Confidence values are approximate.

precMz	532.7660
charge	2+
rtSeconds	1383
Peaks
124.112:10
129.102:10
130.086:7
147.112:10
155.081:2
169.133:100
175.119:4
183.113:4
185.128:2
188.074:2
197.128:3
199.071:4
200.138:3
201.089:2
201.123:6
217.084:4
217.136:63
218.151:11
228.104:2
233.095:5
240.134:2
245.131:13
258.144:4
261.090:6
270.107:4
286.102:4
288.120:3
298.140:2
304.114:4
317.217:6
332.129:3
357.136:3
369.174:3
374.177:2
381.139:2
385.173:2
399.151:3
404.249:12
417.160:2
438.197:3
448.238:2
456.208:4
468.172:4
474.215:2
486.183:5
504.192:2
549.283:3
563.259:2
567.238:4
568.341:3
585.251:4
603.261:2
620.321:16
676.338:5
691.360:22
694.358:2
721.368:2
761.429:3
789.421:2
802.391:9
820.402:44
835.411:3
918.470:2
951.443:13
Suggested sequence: LMEASESVAK (prob. 99%)
Modifications: none
Chemical formula: C44H77N11O17S
Theoretical neutral mass: 1063.5220 Da
Precursor error: -4.2 ppm
Intensity explained: 57%
Bonds covered: 8 of 9
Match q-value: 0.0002
Residues whose order the peaks leave open: S5-E6
Marked peaks: 129.102 (y1-H2O), 130.086 (y1-NH3), 147.112 (y1), 200.138 (y2-H2O), 201.123 (y2-NH3), 217.136 (a2), 218.151 (y2), 233.095 (int ME-CO), 245.131 (b2), 258.144 (y5-H2O(2+)), 261.090 (int ME), 270.107 (int EAS-H2O), 286.102 (int SES-H2O), 288.120 (int EAS), 304.114 (int SES), 317.217 (y3), 332.129 (int MEA), 374.177 (b3), 404.249 (y4), 417.160 (int EASE), 620.321 (y6), 691.360 (y7), 802.391 (y8-H2O), 820.402 (y8), 951.443 (y9)

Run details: Origin (species): Mus musculus. Recorded for this sample: material: male germ cells; time: round spermatids; fraction: fraction 1. Protease used: trypsin. The spectra come from Q Exactive HF, and fragmentation was by HCD.